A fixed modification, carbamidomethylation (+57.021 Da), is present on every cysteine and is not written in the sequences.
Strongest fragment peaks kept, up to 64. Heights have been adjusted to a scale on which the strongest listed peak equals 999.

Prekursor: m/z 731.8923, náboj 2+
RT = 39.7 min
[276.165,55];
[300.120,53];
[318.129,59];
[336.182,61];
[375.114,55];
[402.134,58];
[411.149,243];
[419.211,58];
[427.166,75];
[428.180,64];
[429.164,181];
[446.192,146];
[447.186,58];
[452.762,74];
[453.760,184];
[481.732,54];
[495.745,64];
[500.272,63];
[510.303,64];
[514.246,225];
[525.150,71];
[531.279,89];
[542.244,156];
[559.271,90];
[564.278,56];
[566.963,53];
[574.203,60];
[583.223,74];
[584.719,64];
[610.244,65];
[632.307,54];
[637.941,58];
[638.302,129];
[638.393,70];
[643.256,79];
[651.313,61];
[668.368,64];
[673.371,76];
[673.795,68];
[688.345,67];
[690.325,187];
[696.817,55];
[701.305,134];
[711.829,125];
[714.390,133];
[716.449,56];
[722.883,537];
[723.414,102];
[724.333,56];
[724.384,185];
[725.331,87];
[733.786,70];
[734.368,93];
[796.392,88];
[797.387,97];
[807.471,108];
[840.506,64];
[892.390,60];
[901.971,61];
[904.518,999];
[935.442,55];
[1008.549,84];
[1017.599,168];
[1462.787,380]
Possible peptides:
  QTSEIPVIM(ox)LTSK: very likely
Chemical formula: C63H111N15O22S; Monoisotopic mass: 1461.7749 Da; Precursor mass error: -3.3 ppm; Bonds covered: 3 of 12; From protein: Two-component response regulator chvI (chvI, A0A0H3C437); Species: Caulobacter vibrioides; Residues whose order the peaks leave open: Q1-E4, V7-K13
Assigned peaks: 300.120 -> b3-NH3 | 318.129 -> internal TSE | 428.180 -> b4-H2O | 429.164 -> b4-NH3 | 446.192 -> b4 | 452.762 -> y8++ | 531.279 -> a5 | 542.244 -> b5-NH3 | 559.271 -> b5 | 722.883 -> p-H2O++ | 807.471 -> y7 | 904.518 -> y8 | 1017.599 -> y9 | 1462.787 -> p

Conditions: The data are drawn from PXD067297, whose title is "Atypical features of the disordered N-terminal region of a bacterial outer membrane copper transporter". Organism of origin: Caulobacter vibrioides NA1000. Conditions of this sample: strain: NA1000; medium: PYE. The protease here was trypsin. These spectra were measured on timsTOF Pro.